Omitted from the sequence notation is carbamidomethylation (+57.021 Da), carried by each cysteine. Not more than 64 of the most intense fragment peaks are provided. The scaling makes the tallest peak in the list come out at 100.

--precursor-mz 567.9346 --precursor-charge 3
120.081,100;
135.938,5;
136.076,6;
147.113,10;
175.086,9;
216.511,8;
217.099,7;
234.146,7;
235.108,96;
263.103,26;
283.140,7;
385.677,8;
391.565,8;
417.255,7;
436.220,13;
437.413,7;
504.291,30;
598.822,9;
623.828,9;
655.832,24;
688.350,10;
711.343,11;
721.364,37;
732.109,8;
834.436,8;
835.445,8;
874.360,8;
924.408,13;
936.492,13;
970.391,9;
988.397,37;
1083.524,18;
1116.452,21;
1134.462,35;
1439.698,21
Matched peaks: y1 +K 147.11; y3 +NR 417.26; y4 +S 504.29; y6 +W[Dioxidation]L 835.45; y7 +T 936.49; y8 +M[Oxidation] 1083.52; y10^2+ +NL 655.83; y11 +E 1439.70; b2 +DF 263.10; y10-CH4SO^2+ 623.83; y11-H2O^2+ 711.34; a2 235.11; F immonium 120.08
Ranking: {"DFENLM[Oxidation]TW[Dioxidation]LSNRK": "85%", "anything else": "15%"}
Modified residues: oxidation on M6 and dioxidation on W8; Monoisotopic mass: 1700.7828 Da; Precursor error: -0.5 ppm; Cleavages seen: 8 of 12; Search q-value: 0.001; Order not fixed by the main ion series: D1-F2, N4-L5, W8-L9, N11-R12

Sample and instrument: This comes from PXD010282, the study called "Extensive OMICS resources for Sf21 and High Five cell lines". Species in the dataset: Spodoptera frugiperda and Trichoplusia ni. The sample: strain: High Five; material: cells; extract: tryptic peptides, high pH reversed-phase prefractionated; method: MaxQuant Andromeda peak list, HCD FTMS. The digesting enzyme was trypsin. Fragment m/z values are singly charged equivalents where a charge could be assigned, and as recorded otherwise.